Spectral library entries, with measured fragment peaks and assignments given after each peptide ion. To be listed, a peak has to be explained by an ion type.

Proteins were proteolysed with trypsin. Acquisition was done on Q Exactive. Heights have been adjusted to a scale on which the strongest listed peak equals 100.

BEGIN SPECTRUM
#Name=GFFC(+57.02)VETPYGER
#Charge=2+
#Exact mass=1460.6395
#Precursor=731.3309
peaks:
120.081:100 immonium F
851.391:84 y7+
950.460:63 y8+
102.056:46 immonium E
1110.482:43 y9+
621.300:41 y5+
722.349:37 y6+
136.076:31 immonium Y
177.102:27 a2+
205.098:20 b2+
175.119:20 y1+
END SPECTRUM
Confidence in the match: 99%

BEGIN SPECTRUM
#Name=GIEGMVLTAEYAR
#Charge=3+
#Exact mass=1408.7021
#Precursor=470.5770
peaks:
143.118:100 a2+
710.348:48 y6+
175.120:36 y1+
609.300:35 y5+
409.221:35 y3+
538.263:31 y4+
136.076:29 immonium Y
823.433:26 y7+
104.054:22 immonium M
187.072:18 int. EG
171.113:16 b2+
173.093:15 int. TA
145.098:12 int. TA-CO
102.056:12 immonium E
158.092:11 y1-NH3+
805.422:11 y7-H2O+
229.131:10 y2-NH3+
392.194:10 y3-NH3+
318.113:10 int. EGM
246.156:9 y2+
169.061:8 int. EG-H2O
189.070:8 int. GM
201.088:8 int. AE
300.102:7 int. EGM-H2O
302.135:6 int. TAE
922.498:5 y8+
235.109:5 int. YA
161.074:5 int. GM-CO
207.113:5 int. YA-CO
203.122:5 int. MV-CO
520.251:4 y4-H2O+
288.138:4 int. GMV
364.150:4 int. AEY
112.087:4 immonium R-NH3
215.139:4 int. LT
300.156:3 b3+
155.082:3 int. TA-H2O
904.489:3 y8-H2O+
197.129:3 int. LT-H2O
159.076:3 int. EG-CO
231.115:2 int. MV
END SPECTRUM
Confidence in the match: 99%

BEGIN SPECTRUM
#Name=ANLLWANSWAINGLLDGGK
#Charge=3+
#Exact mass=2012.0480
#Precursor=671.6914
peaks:
186.087:100 b2+
159.092:74 immonium W
261.155:40 y3+
299.171:37 b3+
773.411:32 y8+
376.182:29 y4+
129.103:23 y1-H2O+
659.365:23 y7+
489.266:18 y5+
957.530:14 y10+
285.156:14 int. ING
169.061:13 b2-NH3+
1143.614:13 y11+
147.113:11 y1+
END SPECTRUM
Confidence in the match: 99%

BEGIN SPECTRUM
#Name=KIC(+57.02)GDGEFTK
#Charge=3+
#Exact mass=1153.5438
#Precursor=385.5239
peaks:
129.103:100 y1-H2O+
120.081:31 immonium F
147.113:24 y1+
130.087:19 y1-NH3+
248.161:16 y2+
102.056:9 immonium E
133.044:7 immonium C(cam)
395.230:7 y3+
230.151:5 y2-H2O+
224.176:4 b2-H2O+
101.108:3 a1+
333.088:3 int. C(+57.02)GD
459.243:2 b4+
402.219:2 b3+
581.299:2 y5+
390.109:2 int. C(+57.02)GDG
506.264:2 y4-H2O+
END SPECTRUM
Confidence in the match: 99%